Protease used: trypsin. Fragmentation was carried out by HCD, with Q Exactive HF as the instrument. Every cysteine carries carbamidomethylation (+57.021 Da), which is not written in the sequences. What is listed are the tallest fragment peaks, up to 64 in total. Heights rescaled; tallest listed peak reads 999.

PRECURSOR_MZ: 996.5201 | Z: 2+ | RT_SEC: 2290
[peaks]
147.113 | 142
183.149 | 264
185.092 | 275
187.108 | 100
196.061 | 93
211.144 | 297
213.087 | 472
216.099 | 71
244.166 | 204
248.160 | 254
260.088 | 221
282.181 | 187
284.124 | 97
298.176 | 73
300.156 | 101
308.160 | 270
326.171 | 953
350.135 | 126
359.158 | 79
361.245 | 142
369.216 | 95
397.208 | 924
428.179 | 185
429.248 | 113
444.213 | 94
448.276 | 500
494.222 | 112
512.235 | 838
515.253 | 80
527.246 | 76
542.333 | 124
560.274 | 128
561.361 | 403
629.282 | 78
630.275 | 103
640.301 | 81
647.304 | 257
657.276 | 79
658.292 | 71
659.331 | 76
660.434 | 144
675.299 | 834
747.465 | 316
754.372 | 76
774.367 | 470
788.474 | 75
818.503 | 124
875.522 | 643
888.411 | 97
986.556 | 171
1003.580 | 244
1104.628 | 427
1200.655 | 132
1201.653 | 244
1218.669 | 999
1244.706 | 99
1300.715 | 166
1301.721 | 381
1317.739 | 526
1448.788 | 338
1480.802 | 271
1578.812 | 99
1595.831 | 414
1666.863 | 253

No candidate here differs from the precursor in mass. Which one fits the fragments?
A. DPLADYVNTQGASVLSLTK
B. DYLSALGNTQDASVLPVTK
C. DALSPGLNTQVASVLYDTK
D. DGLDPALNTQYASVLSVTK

A, sequence DPLADYVNTQGASVLSLTK.

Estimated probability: 99%
What each peak is: {"147.113": "y1", "183.149": "PL-CO internal", "185.092": "a2", "187.108": "SV internal", "211.144": "PL internal", "213.087": "b2", "216.099": "NT internal", "248.160": "y2", "282.181": "PLA internal", "298.176": "a3", "300.156": "LAD internal", "308.160": "b3-H2O", "326.171": "b3", "350.135": "ADY internal", "361.245": "y3", "369.216": "a4", "397.208": "b4", "448.276": "y4", "494.222": "b5-H2O", "512.235": "b5", "560.274": "PLADY internal", "561.361": "y5", "647.304": "a6", "660.434": "y6", "675.299": "b6", "747.465": "y7", "774.367": "b7", "818.503": "y8", "875.522": "y9", "888.411": "b8", "986.556": "y10-NH3", "1003.580": "y10", "1104.628": "y11", "1200.655": "y12-H2O", "1201.653": "y12-NH3", "1218.669": "y12", "1300.715": "y13-NH3", "1317.739": "y13", "1480.802": "y14", "1578.812": "y15-NH3", "1595.831": "y15", "1666.863": "y16"}